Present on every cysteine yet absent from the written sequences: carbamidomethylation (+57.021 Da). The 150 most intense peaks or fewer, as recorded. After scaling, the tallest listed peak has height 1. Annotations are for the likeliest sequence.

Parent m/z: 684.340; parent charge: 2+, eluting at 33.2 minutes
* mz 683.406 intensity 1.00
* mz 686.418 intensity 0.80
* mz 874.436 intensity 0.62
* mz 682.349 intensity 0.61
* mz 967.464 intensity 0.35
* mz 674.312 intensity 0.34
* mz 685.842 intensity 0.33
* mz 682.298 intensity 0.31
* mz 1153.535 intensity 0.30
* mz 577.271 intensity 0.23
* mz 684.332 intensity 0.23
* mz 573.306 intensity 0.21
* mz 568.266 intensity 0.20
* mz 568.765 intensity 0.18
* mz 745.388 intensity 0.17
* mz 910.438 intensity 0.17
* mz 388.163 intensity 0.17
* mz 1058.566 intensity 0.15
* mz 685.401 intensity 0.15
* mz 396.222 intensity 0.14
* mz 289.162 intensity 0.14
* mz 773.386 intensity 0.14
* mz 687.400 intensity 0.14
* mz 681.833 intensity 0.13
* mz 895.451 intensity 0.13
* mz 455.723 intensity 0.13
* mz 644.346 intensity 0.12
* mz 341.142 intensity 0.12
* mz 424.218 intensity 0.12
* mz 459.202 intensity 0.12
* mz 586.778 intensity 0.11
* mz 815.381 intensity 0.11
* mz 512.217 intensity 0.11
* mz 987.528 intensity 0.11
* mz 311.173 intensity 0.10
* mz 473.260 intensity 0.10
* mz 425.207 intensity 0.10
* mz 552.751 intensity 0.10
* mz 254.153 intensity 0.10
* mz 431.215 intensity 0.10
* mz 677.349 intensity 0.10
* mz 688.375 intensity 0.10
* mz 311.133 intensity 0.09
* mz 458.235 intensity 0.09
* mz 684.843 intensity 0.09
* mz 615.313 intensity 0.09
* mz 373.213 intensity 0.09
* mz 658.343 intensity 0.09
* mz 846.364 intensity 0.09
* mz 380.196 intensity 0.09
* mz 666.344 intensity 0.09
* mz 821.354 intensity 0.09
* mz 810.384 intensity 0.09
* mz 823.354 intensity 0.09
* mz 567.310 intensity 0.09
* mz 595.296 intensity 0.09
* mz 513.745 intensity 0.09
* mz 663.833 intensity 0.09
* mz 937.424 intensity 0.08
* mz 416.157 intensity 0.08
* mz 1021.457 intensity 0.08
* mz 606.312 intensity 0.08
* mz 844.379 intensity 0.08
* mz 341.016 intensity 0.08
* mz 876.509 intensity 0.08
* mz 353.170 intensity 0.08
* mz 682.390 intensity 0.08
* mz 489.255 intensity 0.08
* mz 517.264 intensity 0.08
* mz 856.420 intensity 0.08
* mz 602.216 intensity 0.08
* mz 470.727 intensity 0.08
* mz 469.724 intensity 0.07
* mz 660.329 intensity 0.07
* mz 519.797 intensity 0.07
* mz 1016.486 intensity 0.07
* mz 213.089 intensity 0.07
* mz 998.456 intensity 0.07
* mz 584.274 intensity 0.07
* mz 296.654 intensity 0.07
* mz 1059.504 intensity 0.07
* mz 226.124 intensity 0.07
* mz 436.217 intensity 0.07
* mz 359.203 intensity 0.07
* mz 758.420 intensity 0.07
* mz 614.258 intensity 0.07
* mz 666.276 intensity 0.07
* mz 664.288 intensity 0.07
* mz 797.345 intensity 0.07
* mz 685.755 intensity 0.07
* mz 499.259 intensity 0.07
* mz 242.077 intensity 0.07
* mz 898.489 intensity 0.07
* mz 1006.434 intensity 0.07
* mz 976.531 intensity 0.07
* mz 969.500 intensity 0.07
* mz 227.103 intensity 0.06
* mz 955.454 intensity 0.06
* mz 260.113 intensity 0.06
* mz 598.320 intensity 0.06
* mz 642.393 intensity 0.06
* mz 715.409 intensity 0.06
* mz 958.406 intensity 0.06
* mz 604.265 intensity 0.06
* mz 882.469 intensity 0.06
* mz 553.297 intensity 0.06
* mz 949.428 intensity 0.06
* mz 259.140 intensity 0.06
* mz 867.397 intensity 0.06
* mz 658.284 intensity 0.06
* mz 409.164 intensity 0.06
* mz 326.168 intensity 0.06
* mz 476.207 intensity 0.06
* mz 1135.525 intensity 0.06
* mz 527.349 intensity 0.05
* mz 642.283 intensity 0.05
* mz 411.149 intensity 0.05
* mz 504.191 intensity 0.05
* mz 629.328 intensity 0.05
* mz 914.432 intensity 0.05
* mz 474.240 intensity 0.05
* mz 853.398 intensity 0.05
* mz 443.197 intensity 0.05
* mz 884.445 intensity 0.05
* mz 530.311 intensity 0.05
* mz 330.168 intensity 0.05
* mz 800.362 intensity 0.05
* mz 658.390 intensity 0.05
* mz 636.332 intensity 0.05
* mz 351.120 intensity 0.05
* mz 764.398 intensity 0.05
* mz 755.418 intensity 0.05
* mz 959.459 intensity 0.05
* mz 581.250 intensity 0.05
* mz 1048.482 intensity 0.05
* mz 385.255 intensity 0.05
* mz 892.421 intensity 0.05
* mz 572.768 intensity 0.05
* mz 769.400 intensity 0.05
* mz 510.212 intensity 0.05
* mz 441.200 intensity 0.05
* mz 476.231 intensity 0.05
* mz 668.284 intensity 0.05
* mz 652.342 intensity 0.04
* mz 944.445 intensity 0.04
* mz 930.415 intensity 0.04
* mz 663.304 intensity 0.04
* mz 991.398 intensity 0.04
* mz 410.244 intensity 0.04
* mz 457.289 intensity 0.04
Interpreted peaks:
mz,ion
674.312,y5
773.386,y6
910.438,y7
455.723,y7(2+)
967.464,y8
1153.535,y9
577.271,y9(2+)
458.235,b4
595.296,b5
895.451,b8
892.421,y7-18
1135.525,y9-18
568.266,y9-18(2+)
568.765,y9-18(2+) M+1
Ranking:
1) TLWGHVSNYYK, probability 99%
Chemical formula: C65H90N16O17
Intensity explained: 15%
Cleavages seen: 6 of 10
Measured neutral mass: 1366.665 Da
Residues whose order the peaks leave open: T1-L2, S7-N8, Y9-K11

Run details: Species sampled: Arabidopsis thaliana. Recorded for this sample: extract: IgG bead affinity purification, in-gel tryptic digest. Protease used: trypsin. Which instrument? maXis.